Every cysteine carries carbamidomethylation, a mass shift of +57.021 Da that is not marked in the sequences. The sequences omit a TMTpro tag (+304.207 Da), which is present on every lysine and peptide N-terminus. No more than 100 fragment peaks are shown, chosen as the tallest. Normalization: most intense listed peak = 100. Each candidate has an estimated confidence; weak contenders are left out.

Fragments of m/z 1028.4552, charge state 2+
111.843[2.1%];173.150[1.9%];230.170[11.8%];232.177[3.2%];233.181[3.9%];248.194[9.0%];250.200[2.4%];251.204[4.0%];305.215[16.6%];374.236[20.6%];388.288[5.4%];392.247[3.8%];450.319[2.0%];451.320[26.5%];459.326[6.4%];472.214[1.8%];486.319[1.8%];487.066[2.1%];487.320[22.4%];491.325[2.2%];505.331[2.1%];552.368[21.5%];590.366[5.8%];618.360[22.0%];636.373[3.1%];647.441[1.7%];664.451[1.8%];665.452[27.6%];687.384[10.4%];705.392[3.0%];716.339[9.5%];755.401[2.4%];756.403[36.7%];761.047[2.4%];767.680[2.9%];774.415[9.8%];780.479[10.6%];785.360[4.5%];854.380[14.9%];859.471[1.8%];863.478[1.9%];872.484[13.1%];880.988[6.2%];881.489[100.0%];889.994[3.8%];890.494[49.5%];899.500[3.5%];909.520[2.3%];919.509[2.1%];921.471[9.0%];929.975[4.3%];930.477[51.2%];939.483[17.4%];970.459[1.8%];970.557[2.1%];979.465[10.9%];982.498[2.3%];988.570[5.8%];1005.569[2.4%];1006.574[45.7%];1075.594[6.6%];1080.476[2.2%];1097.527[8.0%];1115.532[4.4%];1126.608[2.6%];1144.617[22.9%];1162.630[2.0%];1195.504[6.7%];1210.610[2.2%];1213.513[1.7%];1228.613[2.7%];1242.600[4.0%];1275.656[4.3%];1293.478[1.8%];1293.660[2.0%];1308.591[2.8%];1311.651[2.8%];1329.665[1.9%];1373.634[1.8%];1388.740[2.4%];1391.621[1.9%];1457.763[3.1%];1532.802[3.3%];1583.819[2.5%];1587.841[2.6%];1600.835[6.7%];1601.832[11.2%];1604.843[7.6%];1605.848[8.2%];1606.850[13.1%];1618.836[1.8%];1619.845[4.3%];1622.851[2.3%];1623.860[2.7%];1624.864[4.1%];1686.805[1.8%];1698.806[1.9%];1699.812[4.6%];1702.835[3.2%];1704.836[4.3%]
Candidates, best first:
1. S[Phospho]LMS[Phospho]S[Phospho]PEDLTK [confident]
PTMs: phosphorylation on S1, phosphorylation on S4 and phosphorylation on S5; Monoisotopic mass: 2054.8935 Da; Mass error: +1.1 ppm; Bonds covered: 8 of 10; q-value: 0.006; Protein: Microtubule-associated protein 1B (Map1b, P14873); Position in protein: 825-835; Protein's organism: Mus musculus; Residues whose order the peaks leave open: L2-M3
Peak assignments: {"451.320": "y1", "552.368": "y2", "665.452": "y3", "780.479": "y4", "909.520": "y5", "1006.574": "y6", "472.214": "b1", "716.339": "b3", "647.441": "y3-H2O", "988.570": "y6-H2O", "1075.594": "y7-H3PO4", "1242.600": "y8-H3PO4", "1373.634": "y9-H3PO4", "487.320": "b2-H3PO4", "618.360": "b3-H3PO4", "785.360": "b4-H3PO4", "1293.478": "b8-H3PO4", "979.465": "precursor-H3PO4²⁺", "305.215": "whole tag"}

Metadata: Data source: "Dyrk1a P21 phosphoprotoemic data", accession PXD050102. This one is from Mus musculus. Proteins were proteolysed with trypsin. The spectra come from Orbitrap Fusion, and fragmentation was by HCD.